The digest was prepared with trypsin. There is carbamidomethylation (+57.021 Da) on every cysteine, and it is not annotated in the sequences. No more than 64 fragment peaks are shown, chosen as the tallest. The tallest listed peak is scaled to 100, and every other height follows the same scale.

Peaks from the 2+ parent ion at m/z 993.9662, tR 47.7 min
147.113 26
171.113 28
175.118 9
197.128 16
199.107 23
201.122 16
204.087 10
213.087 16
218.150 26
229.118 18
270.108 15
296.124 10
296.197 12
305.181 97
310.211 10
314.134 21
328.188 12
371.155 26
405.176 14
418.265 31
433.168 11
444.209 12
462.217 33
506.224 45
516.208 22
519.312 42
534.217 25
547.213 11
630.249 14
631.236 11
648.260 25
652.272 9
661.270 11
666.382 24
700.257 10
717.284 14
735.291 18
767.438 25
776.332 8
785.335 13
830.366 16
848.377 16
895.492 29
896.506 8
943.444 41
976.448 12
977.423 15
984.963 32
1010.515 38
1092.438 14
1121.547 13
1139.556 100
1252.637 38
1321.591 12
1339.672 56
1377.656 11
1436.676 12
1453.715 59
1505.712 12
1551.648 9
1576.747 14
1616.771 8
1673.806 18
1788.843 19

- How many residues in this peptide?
  The peptide has 18 residues.

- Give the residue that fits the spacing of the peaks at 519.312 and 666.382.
  Delta = 147.070; match: phenylalanine (F) (residue mass 147.068).

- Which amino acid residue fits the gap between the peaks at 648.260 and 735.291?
  Difference 87.031, in line with serine (S) (residue mass 87.032).

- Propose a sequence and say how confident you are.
  * TPDGYNSIEDQTFTISAK (0.99)

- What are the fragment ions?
  147.113	y1
171.113	a2
199.107	b2
201.122	y2-NH3
213.087	internal-PD
218.150	y2
270.108	internal-PDG
296.124	b3-H2O
305.181	y3
314.134	b3
371.155	b4
418.265	y4
433.168	internal-PDGY
444.209	internal-NSIE
506.224	a5
516.208	b5-H2O
519.312	y5
534.217	b5
547.213	internal-PDGYN
630.249	b6-H2O
631.236	b6-NH3
648.260	b6
666.382	y6
717.284	b7-H2O
735.291	b7
830.366	b8-H2O
848.377	b8
895.492	y8
943.444	y17 2+
977.423	b9
984.963	p-H2O 2+
1010.515	y9
1092.438	b10
1121.547	y10-H2O
1139.556	y10
1252.637	y11
1339.672	y12
1436.676	y13-NH3
1453.715	y13
1551.648	b14-H2O
1616.771	y14
1673.806	y15

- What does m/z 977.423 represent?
  m/z 977.423 is due to b9, that is, the first 9 residues (TPDGYNSIE), charge 1+.

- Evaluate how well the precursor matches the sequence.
  Against the calculated m/z of 993.9682, the error is -2.0 ppm.

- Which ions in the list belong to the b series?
  b2, b3, b4, b5, b6, b7, b8, b9 and b10.